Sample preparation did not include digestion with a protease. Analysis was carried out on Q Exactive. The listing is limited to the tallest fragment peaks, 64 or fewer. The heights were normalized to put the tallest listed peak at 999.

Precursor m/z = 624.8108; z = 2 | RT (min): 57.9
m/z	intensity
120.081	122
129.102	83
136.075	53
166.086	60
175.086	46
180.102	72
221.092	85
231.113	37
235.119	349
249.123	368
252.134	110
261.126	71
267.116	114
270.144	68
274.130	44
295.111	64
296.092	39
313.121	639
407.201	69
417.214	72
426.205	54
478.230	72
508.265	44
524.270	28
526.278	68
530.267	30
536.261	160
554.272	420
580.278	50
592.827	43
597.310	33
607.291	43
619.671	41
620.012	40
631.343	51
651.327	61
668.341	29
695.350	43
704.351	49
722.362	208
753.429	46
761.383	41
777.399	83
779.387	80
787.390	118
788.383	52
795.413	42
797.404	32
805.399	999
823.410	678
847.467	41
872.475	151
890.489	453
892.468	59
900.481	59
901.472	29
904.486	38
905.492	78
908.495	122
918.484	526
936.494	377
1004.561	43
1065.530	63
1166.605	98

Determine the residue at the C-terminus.
Phenylalanine (F).

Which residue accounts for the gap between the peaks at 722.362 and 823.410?
The distance between the peaks is 101.048, which fits the residue mass of threonine (T), 101.048.

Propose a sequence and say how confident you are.
HPTAFPATIM(+15.99)F
ID confidence: 0.99

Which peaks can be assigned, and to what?
120.081 imm(F)
166.086 y1
235.119 b2
249.123 y2-CH4SO
252.134 internal-PTA-H2O
261.126 internal-IM(+15.99)
270.144 internal-PTA
295.111 y2-H2O
313.121 y2
407.201 b4
417.214 internal-PTAF
426.205 y3
526.278 a5
530.267 internal-PATIM(+15.99)
536.261 b5-H2O
554.272 b5
580.278 y5-H2O
631.343 y6-CH4SO
651.327 b6
704.351 b7-H2O
722.362 b7
795.413 a8
805.399 b8-H2O
823.410 b8
908.495 a9
918.484 b9-H2O
936.494 b9

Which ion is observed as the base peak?
For m/z 805.399, the assignment is b8-H2O: the first 8 residues (HPTAFPAT), charge 1+ after loss of water.

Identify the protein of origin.
Ankyrin repeat and SOCS box protein 2 (ASB2, Q96Q27), residues 474 to 484.

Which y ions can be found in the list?
y1, y2 and y3.